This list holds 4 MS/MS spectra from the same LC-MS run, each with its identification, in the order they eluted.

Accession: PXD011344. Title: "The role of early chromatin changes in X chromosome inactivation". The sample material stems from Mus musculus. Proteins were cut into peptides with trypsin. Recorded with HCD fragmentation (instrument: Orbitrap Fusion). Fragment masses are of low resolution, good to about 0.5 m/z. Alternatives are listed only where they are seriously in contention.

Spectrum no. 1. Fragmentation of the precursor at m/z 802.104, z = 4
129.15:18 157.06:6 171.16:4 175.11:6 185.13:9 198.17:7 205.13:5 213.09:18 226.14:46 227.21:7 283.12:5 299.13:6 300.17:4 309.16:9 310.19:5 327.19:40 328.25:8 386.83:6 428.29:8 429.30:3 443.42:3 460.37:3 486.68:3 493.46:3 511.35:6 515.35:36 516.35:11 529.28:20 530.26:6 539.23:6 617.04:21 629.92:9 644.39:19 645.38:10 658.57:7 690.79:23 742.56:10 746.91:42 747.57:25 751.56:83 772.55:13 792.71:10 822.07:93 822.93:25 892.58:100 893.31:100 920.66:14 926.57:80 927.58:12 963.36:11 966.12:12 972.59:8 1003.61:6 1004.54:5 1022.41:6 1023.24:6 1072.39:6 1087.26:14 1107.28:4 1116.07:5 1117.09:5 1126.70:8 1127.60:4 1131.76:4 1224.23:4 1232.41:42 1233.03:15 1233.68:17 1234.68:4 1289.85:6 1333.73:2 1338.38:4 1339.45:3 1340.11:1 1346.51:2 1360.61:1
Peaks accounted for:
- 515.35: y5
- 644.39: y6
- 772.55: y7
- 386.83: y7++
- 443.42: y8++
- 972.59: y9
- 617.04: y11++
- 1333.73: y12
- 1233.03: y23++
- 300.17: b3
- 428.29: b4
- 529.28: b5
- 629.92: b12++
- 963.36: b27+++
- 157.06: y1-H2O
- 1224.23: y23-H2O++
- 185.13: b2-H2O
- 511.35: b5-H2O
- 893.31: b17++ or y25+++
- 429.30: b4 isotope
- 516.35: y5 isotope
- 530.26: b5 isotope
- 645.38: y6 isotope
Best hit: SDPQTPDPDCSDSICSHSTPYSLKEPVSGR
Probability correct: 99%
Chemical formula: C132H205N37O52S2 | Bond coverage: 13 of 29 | From protein: Pleckstrin homology domain containing, family G (with RhoGef domain) member 1 (Plekhg1, A0A5F8MPP0) | Observed mass: 3204.387 Da

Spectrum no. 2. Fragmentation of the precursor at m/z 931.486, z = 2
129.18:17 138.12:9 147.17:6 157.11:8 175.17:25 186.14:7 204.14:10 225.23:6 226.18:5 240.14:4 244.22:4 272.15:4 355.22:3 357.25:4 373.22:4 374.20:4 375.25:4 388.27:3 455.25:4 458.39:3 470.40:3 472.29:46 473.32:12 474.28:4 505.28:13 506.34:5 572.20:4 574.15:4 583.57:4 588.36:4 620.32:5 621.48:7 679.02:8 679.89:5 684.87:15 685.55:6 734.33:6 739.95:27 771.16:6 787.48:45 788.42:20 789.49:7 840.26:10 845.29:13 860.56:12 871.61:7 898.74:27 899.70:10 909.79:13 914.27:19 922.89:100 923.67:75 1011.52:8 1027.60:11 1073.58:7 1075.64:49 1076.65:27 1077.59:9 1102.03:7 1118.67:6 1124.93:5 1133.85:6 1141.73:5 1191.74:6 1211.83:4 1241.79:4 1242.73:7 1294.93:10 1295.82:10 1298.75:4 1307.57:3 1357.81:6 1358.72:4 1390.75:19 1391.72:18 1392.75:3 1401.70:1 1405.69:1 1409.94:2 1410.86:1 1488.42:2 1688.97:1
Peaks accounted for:
- 175.17: y1
- 505.28: y4
- 1075.64: y9
- 1390.75: y12
- 357.25: b3
- 472.29: b4
- 787.48: b7
- 1141.73: b10
- 1357.81: b12
- 157.11: y1-H2O
- 1688.97: y15-NH3
- 455.25: b4-NH3
- 1011.52: b9-NH3
- 1211.83: b11-NH3
- 129.18: a1
- 922.89: precursor-H2O++
- 473.32: b4 isotope
- 506.34: y4 isotope
- 788.42: b7 isotope
- 1076.65: y9 isotope
- 1358.72: b12 isotope
- 1391.72: y12 isotope
Best hit: RLSDTVDKLLSESNER
Probability correct: 90%
Chemical formula: C76H132N24O30 | Bond coverage: 6 of 15 | From protein: Liprin-alpha 1 (Ppfia1, B8QI33) | Observed mass: 1860.957 Da

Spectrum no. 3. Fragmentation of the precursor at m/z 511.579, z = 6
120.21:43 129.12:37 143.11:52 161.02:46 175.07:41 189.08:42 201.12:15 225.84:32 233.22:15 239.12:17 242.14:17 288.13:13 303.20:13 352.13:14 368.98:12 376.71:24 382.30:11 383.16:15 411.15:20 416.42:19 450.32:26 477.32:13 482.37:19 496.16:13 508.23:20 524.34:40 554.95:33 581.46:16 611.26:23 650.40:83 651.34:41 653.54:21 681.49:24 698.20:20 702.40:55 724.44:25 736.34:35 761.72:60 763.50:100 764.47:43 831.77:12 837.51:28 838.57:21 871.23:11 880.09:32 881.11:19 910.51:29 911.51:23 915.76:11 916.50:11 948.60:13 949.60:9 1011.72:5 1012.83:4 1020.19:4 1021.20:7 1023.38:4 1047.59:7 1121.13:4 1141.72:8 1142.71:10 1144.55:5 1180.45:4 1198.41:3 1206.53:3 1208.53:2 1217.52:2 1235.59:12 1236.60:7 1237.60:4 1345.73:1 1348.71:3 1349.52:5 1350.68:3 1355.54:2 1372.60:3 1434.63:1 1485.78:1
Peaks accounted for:
- 175.07: y1
- 303.20: y2
- 450.32: y3
- 225.84: y3++
- 650.40: y5
- 763.50: y6
- 382.30: y6++
- 910.51: y7
- 1047.59: y8
- 524.34: y8++
- 581.46: y9++
- 831.77: y13++
- 554.95: y13+++
- 1020.19: y16++
- 1141.72: y19++
- 761.72: y19+++
- 1198.41: y20++
- 189.08: b2
- 702.40: b14++
- 837.51: b16++
- 1144.55: y9-NH3
- 880.09: y14-H2O++
- 242.14: b3-H2O
- 1142.71: b21-H2O++
- 1372.60: b25-H2O++
- 161.02: a2
- 120.21: Imm-F
- 651.34: y5 isotope
- 764.47: y6 isotope
Best hit: STAGDTHLGGEDFDNRMVNHFIAEFKR
Probability correct: 99%
Chemical formula: C132H198N40O43S | Bond coverage: 14 of 26 | From protein: Heat shock cognate 71 kDa protein (Hspa8, P63017) | Observed mass: 3063.430 Da

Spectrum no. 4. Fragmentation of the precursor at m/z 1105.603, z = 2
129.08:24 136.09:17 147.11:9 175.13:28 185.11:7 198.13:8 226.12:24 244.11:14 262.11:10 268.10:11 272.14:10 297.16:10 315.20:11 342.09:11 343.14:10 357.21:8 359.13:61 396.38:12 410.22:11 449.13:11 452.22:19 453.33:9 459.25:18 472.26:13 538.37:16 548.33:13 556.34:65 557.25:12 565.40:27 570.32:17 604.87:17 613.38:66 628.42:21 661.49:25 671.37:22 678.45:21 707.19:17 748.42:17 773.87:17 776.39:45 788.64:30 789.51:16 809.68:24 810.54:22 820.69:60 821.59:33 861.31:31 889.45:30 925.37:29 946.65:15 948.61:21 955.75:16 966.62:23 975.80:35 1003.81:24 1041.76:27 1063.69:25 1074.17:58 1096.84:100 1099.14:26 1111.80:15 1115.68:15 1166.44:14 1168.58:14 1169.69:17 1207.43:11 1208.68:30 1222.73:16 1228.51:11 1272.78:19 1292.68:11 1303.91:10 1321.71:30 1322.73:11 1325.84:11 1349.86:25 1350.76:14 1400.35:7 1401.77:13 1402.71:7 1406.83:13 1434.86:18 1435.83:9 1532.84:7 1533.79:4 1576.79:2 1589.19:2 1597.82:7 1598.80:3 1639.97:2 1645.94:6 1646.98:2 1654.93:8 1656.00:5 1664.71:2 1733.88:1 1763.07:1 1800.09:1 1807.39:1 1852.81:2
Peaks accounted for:
- 147.11: y1
- 556.34: y6
- 613.38: y7
- 776.39: y8
- 889.45: y9
- 1115.68: y11
- 1349.86: y13
- 975.80: y18++
- 748.42: b6
- 861.31: b7
- 1208.68: b10
- 604.87: b10++
- 1321.71: b11
- 661.49: b11++
- 1434.86: b12
- 1597.82: b13
- 1654.93: b14
- 129.08: y1-H2O
- 538.37: y6-H2O
- 1406.83: a12
- 459.25: y5 or b4-H2O
- 1096.84: precursor-H2O++
- 136.09: Imm-Y
- 557.25: y6 isotope
- 1322.73: b11 isotope
- 1350.76: y13 isotope
- 1435.83: b12 isotope
- 1598.80: b13 isotope
- 1656.00: b14 isotope
Best hit: FISEDRLPHLLLYGPPGTGK
Probability correct: 99%
Chemical formula: C103H160N26O28 | Bond coverage: 10 of 19 | From protein: Replication factor C subunit 5 (Rfc5, Q9D0F6) | Observed mass: 2209.191 Da